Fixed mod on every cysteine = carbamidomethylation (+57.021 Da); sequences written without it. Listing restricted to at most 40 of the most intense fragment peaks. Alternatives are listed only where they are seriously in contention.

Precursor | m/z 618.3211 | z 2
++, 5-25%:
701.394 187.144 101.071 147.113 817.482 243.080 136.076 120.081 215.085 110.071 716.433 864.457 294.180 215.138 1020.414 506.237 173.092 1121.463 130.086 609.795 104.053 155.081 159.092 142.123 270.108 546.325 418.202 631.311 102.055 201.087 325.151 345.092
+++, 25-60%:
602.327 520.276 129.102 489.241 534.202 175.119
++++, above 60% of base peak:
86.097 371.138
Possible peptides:
1. EASMTGLAQVTK (90%)
Modifications: none
Monoisotopic mass: 1234.6227 Da
Precursor mass error: +4.0 ppm
From protein: Tubulin-specific chaperone D (NEMVEDRAFT_v1g123924, A7SMP4)
Position in protein: 806-817
Measured neutral mass: 1234.628 Da
What each peak is: 86.10: imm(L/I); 101.07: imm(Q); 102.06: a1; 104.05: imm(M); 129.10: y1-H2O; 130.09: y1-NH3; 147.11: y1; 173.09: a2; 201.09: b2; 270.11: b3-H2O; 546.33: y5; 716.43: y7; 817.48: y8

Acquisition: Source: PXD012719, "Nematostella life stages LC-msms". Sampled organism(s): Nematostella vectensis. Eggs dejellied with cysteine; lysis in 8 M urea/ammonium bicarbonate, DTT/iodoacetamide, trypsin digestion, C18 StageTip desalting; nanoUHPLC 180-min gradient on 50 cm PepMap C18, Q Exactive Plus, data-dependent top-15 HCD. Protein cleavage by trypsin. For these spectra the fragmentation method was HCD.